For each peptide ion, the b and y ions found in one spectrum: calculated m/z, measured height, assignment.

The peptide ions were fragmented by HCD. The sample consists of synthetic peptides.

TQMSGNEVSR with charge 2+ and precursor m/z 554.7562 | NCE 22
'175.12' '111' "y1"
'230.11' '8555' "b2"
'262.15' '444' "y2"
'361.15' '1444' "b3"
'361.22' '222' "y3"
'440.20' '333' "y8++"
'448.19' '444' "b4"
'490.26' '222' "y4"
'504.23' '555' "y9++"
'604.30' '222' "y5"
'661.33' '1444' "y6"
'748.36' '3889' "y7"
'847.36' '222' "b8"
'879.40' '10000' "y8"

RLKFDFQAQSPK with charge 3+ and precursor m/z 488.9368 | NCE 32
'147.11' '2700' "y1"
'244.17' '9600' "y2"
'270.19' '2000' "b2"
'273.18' '1300' "b4++"
'330.70' '4900' "b5++"
'331.20' '7402' "y3"
'398.29' '3401' "b3"
'403.21' '300' "y7++"
'404.23' '2400' "b6++"
'459.26' '2200' "y4"
'468.26' '1100' "b7++"
'503.78' '1801' "b8++"
'530.29' '10000' "y5"
'545.36' '2100' "b4"
'567.81' '700' "b9++"
'611.32' '600' "b10++"
'658.35' '4099' "y6"
'659.85' '100' "b11++"
'660.38' '6299' "b5"
'805.42' '1801' "y7"
'807.45' '900' "b6"
'920.45' '700' "y8"
'935.51' '400' "b7"
'1006.55' '500' "b8"
'1067.52' '200' "y9"

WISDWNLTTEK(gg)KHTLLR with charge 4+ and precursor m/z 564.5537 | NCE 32
'175.12' '1801' "y1"
'288.20' '3101' "y2"
'300.17' '1200' "b2"
'320.20' '300' "y5++"
'337.21' '300' "y7+++"
'401.29' '600' "y3"
'502.23' '400' "b4"
'502.33' '1400' "y4"
'505.32' '1300' "y7++"
'569.84' '1400' "y8++"
'585.33' '700' "y13+++"
'620.36' '6099' "y9++"
'623.67' '300' "y14+++"
'639.39' '2800' "y5"
'652.68' '800' "y15+++"
'670.89' '10000' "y10++"
'727.43' '4299' "y11++"
'767.49' '1100' "y6"
'784.45' '4199' "y12++"
'802.35' '700' "b6"
'877.49' '1200' "y13++"
'935.00' '700' "y14++"
'978.52' '900' "y15++"
'1009.63' '500' "y7"
'1239.72' '500' "y9"

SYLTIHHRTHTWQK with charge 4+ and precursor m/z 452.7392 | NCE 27
'147.11' '500' "y1"
'251.10' '1200' "b2"
'275.17' '100' "y2"
'364.19' '100' "b3"
'365.19' '100' "y8+++"
'410.88' '700' "y9+++"
'448.57' '900' "y10+++"
'461.25' '100' "y3"
'478.76' '300' "y7++"
'482.26' '2800' "y11+++"
'519.95' '10000' "y12+++"
'547.29' '1801' "y8++"
'562.30' '300' "y4"
'574.31' '1100' "y13+++"
'615.82' '2100' "y9++"
'672.36' '1200' "y10++"
'715.38' '300' "b6"
'722.88' '1600' "y11++"
'779.42' '100' "y12++"
'800.40' '100' "y6"

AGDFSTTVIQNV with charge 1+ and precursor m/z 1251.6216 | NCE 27
'232.13' '769' "y2"
'244.09' '577' "b3"
'360.19' '2307' "y3"
'391.16' '1346' "b4"
'473.27' '1346' "y4"
'478.19' '1923' "b5"
'572.34' '577' "y5"
'579.24' '1731' "b6"
'673.39' '961' "y6"
'680.29' '4231' "b7"
'774.44' '385' "y7"
'779.36' '10000' "b8"
'861.47' '385' "y8"
'892.44' '6538' "b9"
'1020.50' '2693' "b10"
'1134.54' '1731' "b11"

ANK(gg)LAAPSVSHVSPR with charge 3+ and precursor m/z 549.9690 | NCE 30
'175.12' '200' "y1"
'186.09' '500' "b2"
'272.17' '300' "y2"
'298.17' '600' "y5++"
'341.69' '700' "y6++"
'359.20' '1100' "y3"
'391.22' '400' "y7++"
'428.23' '2100' "b3"
'434.74' '500' "y8++"
'458.27' '1100' "y4"
'483.26' '10000' "y9++"
'483.77' '5098' "b9++"
'518.78' '3899' "y10++"
'541.31' '800' "b4"
'554.30' '4500' "y11++"
'595.33' '1300' "y5"
'610.84' '2800' "y12++"
'612.35' '400' "b5"
'682.36' '2000' "y6"
'683.38' '1000' "b6"
'731.91' '600' "y13++"
'781.43' '500' "y7"
'867.47' '100' "b8"
'868.46' '800' "y8"
'965.52' '1700' "y9"
'1036.55' '400' "y10"
'1107.59' '300' "y11"

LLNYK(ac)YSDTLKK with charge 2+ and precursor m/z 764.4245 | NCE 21
'147.11' '900' "y1"
'227.18' '1300' "b2"
'275.21' '200' "y2"
'341.22' '1400' "b3"
'489.34' '1200' "y4"
'504.28' '500' "b4"
'594.32' '600' "y9++"
'604.37' '300' "y5"
'651.34' '10000' "y10++"
'674.39' '1400' "b5"
'691.40' '1400' "y6"
'707.88' '2000' "y11++"
'837.45' '600' "b6"
'854.46' '2700' "y7"
'924.48' '200' "b7"
'1024.57' '2800' "y8"
'1039.51' '900' "b8"
'1187.63' '2600' "y9"
'1253.64' '300' "b10"
'1301.67' '2200' "y10"
'1381.74' '300' "b11"